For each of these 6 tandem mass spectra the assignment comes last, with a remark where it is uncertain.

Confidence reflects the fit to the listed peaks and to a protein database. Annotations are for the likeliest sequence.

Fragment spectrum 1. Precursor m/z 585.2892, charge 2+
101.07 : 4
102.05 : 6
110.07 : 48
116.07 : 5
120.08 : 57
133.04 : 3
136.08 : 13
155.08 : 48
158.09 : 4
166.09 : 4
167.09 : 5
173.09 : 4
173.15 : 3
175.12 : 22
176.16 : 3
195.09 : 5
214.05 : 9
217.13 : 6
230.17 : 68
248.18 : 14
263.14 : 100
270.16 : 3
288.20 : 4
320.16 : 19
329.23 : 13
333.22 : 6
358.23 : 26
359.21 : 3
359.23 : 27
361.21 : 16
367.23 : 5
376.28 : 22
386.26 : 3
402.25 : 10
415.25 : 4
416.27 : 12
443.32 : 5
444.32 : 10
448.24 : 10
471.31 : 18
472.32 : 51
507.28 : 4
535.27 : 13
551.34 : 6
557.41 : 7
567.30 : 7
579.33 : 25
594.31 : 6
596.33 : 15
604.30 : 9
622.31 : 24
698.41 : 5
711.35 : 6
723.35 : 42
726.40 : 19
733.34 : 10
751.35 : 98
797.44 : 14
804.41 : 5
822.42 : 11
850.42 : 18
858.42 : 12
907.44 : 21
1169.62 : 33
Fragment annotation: 166.09 y1, 263.14 y2, 320.16 y3, 361.21 b1, 448.24 b2, 535.27 b3, 622.31 b4, 751.35 b5, 850.42 b6, 907.44 b7, 604.30 b4-H2O, 733.34 b5-H2O, 333.22 a1, 507.28 a3, 594.31 a4, 723.35 a5, 822.42 a6, 102.05 imm. E, 120.08 imm. F, 230.17 cleaved tag
Peptide candidates: {"(tmt)-MSSSEVGPF": 0.99}
Molecular formula: C48[13C]4H81N10[15N]O17S | Precursor mass error: +0.1 ppm | Order not shown by the fragments: none

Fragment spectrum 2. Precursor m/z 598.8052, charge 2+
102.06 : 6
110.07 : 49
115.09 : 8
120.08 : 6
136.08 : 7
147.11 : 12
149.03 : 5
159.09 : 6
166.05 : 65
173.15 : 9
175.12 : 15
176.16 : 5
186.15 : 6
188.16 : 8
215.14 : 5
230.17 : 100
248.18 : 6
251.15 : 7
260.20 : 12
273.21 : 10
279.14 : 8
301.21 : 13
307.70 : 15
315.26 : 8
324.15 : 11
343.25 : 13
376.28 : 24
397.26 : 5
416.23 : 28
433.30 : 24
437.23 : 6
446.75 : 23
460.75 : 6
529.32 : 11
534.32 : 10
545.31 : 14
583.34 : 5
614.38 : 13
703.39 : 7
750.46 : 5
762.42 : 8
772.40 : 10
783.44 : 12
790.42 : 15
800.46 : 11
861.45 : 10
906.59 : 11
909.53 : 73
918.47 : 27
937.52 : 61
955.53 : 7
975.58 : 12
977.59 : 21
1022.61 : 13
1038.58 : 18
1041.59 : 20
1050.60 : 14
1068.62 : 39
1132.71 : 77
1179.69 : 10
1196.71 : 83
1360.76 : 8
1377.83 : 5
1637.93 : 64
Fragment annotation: 166.05 y1, 279.14 y2, 343.25 b1, 545.31 b3, 703.39 b5, 790.42 b6, 861.45 b7, 918.47 b8, 102.06 y1-CH4SO, 215.14 y2-CH4SO, 772.40 b6-H2O, 315.26 a1, 762.42 a6, 230.17 cleaved tag
Peptide candidates: {"(tmt)-ISDTGSAGLM(ox)": 0.90}
Molecular formula: C46[13C]4H86N11[15N]O19S | Precursor mass error: +0.1 ppm | Order not shown by the fragments: S2-D3, T4-G5

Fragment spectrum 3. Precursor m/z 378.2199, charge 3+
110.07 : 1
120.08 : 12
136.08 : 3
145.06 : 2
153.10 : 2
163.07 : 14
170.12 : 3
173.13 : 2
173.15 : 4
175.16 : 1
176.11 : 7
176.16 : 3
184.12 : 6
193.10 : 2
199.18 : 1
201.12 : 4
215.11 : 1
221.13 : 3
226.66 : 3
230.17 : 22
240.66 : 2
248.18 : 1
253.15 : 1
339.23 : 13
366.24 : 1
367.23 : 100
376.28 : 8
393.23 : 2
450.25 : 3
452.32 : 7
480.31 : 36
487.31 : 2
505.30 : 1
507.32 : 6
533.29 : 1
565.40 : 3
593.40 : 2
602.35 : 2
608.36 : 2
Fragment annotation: none
Peptide candidates: no peptide assigned

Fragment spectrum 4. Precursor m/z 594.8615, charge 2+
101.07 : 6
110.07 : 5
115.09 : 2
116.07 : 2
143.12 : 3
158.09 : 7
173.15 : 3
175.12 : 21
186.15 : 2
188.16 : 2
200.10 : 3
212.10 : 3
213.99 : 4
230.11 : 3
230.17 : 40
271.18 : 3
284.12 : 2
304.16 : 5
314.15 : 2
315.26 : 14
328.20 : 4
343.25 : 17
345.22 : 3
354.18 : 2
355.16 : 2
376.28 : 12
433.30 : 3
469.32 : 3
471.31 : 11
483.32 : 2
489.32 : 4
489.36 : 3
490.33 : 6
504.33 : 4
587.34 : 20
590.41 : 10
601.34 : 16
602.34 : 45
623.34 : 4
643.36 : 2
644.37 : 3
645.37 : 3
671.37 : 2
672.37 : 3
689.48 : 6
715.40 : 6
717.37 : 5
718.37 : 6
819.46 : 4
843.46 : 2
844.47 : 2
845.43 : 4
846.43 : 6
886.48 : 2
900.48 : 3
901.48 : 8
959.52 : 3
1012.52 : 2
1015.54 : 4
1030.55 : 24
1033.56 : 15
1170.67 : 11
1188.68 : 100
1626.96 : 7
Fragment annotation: 376.28 y1, 489.36 y2, 590.41 y3, 689.48 y4, 230.11 b2, 212.10 b2-H2O, 284.12 b3-NH3, 354.18 b4-H2O, 355.16 b4-NH3, 101.07 a1, 230.17 cleaved tag
Peptide candidates: {"QTAAQVTLK(tmt)": 0.80}

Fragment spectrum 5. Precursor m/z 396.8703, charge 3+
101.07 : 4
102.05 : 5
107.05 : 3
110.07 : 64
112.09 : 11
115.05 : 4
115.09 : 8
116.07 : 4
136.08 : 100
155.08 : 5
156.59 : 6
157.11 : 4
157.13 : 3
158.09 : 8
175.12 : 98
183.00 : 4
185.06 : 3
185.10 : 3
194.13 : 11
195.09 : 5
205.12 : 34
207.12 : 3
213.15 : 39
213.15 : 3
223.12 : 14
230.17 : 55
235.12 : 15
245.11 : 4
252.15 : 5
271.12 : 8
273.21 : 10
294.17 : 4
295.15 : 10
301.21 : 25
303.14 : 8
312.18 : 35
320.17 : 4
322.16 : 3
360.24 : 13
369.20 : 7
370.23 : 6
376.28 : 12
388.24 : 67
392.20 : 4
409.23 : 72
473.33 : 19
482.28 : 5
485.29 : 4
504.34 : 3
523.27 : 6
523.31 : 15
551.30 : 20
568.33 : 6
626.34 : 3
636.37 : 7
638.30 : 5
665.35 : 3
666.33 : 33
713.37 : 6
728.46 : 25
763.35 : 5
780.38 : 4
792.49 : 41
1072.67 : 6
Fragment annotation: 175.12 y1, 312.18 y2, 156.59 y2 2+, 409.23 y3, 205.12 y3 2+, 523.27 y4, 638.30 y5, 301.21 b1, 388.24 b2, 551.30 b3, 666.33 b4, 780.38 b5, 157.11 y1-H2O, 158.09 y1-NH3, 294.17 y2-H2O, 295.15 y2-NH3, 392.20 y3-NH3, 370.23 b2-H2O, 763.35 b5-NH3, 273.21 a1, 360.24 a2, 523.31 a3, 207.12 internal-PH-CO, 235.12 internal-PH, 110.07 imm. H, 112.09 imm. R-NH3, 136.08 imm. Y, 230.17 cleaved tag
Peptide candidates: {"(tmt)-ASYN(deam)NPHR": 0.90, "(tmt)-ASYNN(deam)PHR": 0.05}
Molecular formula: C48[13C]4H78N15[15N]O16 | Precursor mass error: +0.4 ppm | Order not shown by the fragments: none

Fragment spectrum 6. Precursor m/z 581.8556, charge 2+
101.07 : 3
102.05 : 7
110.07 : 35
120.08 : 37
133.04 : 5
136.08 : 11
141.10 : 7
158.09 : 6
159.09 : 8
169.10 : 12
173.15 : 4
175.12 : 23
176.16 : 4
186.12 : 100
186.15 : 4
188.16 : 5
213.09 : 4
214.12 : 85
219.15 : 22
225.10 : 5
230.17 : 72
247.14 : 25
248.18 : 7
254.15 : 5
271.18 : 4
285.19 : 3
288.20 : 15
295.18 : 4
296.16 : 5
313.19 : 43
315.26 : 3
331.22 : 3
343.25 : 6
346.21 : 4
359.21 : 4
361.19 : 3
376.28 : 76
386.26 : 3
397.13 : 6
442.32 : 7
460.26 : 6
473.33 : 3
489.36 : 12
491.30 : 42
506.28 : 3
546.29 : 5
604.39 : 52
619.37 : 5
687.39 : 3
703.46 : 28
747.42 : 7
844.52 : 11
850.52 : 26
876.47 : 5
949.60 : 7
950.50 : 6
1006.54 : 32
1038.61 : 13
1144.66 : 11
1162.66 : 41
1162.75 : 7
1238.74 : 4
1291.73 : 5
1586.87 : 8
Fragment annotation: 376.28 y1, 491.30 y2, 604.39 y3, 703.46 y4, 850.52 y5, 949.60 y6, 214.12 b2, 313.19 b3, 460.26 b4, 295.18 b3-H2O, 296.16 b3-NH3, 186.12 a2, 285.19 a3, 219.15 internal-VF-CO, 247.14 internal-VF, 346.21 internal-VVF, 120.08 imm. F, 230.17 cleaved tag
Peptide candidates: {"NVVFVIDK(tmt)": 0.99}
Molecular formula: C52[13C]4H92N11[15N]O14 | Precursor mass error: +0.5 ppm | Order not shown by the fragments: N1-V2

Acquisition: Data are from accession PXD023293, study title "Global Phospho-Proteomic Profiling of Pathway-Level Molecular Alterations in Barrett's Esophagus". The specimen is from Homo sapiens. Cleavage enzyme: trypsin. The mass spectrometer was Q Exactive HF-X. The software merged each recognised isotope cluster into one peak at charge 1.